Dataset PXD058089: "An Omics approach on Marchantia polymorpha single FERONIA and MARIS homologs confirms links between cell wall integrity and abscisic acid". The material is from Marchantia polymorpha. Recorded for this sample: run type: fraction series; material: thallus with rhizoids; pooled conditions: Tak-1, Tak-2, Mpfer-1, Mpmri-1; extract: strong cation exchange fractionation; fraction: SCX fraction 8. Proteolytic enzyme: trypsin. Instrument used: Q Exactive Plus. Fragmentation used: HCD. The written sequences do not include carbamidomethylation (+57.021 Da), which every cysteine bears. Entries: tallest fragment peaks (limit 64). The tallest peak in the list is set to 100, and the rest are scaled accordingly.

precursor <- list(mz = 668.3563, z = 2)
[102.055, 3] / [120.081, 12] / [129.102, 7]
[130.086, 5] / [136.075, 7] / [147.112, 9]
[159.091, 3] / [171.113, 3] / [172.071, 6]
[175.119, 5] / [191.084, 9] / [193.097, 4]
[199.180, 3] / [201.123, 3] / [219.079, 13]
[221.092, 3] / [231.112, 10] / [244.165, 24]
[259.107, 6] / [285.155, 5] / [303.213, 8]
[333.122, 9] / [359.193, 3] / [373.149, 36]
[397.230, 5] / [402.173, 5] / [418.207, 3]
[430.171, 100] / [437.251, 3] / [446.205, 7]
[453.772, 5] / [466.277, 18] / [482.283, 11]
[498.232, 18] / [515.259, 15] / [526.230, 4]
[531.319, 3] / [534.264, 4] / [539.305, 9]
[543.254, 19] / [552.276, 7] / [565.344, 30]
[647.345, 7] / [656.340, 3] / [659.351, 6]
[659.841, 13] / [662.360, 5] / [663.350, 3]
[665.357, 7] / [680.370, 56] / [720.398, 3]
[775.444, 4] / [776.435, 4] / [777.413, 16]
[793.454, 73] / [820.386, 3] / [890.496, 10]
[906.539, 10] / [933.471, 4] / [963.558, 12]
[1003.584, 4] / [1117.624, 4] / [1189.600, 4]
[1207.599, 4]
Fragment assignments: Imm-F = 120.081; y1-H2O = 129.102; y1-NH3 = 130.086; Imm-Y = 136.075; y1 = 147.112; int(GL) = 171.113; int(NG) = 172.071; a2 = 231.112; b2 = 259.107; int(NGL) = 285.155; y2 = 303.213; b3 = 373.149; y6++ = 397.230; a4 = 402.173; b4 = 430.171; y7++ = 453.772; y3 = 466.277; y8++ = 482.283; a5 = 515.259; b5-NH3 = 526.230; int(DVYR) = 534.264; y9++ = 539.305; b5 = 543.254; y4 = 565.344; b6 = 656.340; precursor-H2O++ = 659.351; precursor-NH3++ = 659.841; y5-H2O = 662.360; y5-NH3 = 663.350; y5 = 680.370; y6-H2O = 775.444; y6-NH3 = 776.435; y6 = 793.454; y7 = 906.539; y8 = 963.558; b10 = 1189.600
Ranking: {"[-17.0265]-QFNGLLDVYRK": 0.99}
Modified residues: cyclisation to pyroglutamate on the N-terminus; Precursor error: -0.2 ppm; Intensity explained: 74%; Bonds covered: 9 of 10; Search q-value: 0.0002; Residues whose order the peaks leave open: Q1-F2